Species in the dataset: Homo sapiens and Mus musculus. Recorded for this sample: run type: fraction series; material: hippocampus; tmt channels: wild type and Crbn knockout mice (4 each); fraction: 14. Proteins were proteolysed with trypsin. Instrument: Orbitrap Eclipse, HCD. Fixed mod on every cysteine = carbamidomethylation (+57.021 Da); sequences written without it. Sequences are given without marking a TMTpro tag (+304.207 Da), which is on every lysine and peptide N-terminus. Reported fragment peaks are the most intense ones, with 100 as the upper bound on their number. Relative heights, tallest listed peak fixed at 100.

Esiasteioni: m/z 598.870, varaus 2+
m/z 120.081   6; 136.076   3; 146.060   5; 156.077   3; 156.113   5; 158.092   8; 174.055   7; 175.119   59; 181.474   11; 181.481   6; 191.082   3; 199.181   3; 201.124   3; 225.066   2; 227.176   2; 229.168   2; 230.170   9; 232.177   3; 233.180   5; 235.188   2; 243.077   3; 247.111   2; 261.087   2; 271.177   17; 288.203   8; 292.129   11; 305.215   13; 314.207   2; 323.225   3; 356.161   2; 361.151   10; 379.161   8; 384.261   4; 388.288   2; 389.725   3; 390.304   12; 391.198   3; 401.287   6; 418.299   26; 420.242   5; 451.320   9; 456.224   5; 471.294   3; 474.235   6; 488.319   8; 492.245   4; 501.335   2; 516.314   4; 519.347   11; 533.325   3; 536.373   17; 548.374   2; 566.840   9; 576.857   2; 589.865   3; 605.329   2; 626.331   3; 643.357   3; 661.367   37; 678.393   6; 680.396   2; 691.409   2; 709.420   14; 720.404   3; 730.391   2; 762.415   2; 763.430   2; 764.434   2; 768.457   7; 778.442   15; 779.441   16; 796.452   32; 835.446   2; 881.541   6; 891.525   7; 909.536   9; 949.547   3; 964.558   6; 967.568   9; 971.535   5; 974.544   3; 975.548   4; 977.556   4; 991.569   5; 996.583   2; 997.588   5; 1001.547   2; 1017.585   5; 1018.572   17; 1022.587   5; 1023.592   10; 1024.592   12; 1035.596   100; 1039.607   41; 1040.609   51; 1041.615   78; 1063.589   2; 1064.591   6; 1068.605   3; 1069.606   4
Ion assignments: 175.119 (y1 +R) | 288.203 (y2 +I) | 401.287 (y3 +I) | 488.319 (y4 +S) | 678.393 (y5 +W[+3.9949]) | 779.441 (y6 +T) | 418.299 (b1 +I) | 519.347 (b2 +T) | 709.420 (b3 +W[+3.9949]) | 796.452 (b4 +S) | 909.536 (b5 +I) | 158.092 (y1-17) | 271.177 (y2-17) | 384.261 (y3-17) | 471.294 (y4-17) | 661.367 (y5-17) | 762.415 (y6-17) | 501.335 (b2-18) | 691.409 (b3-18) | 778.442 (b4-18) | 891.525 (b5-18) | 390.304 (a1) | 768.457 (a4) | 881.541 (a5) | 589.865 (parent-18^2) | 314.207 (internal SII) | 361.151 (internal TW[+3.9949]S-18) | 379.161 (internal TW[+3.9949]S) | 391.198 (internal W[+3.9949]SI) | 492.245 (internal TW[+3.9949]SI) | 305.215 (whole tag)
Proposed peptide: ITW[+3.9949]SIIR
Assignment confidence: highly likely
PTMs: oxidation to kynurenine on W3
Calculated monoisotopic mass: 1195.7249 Da
Backbone bonds with an ion: 6 of 6
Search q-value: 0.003
Measured neutral mass: 1195.725 Da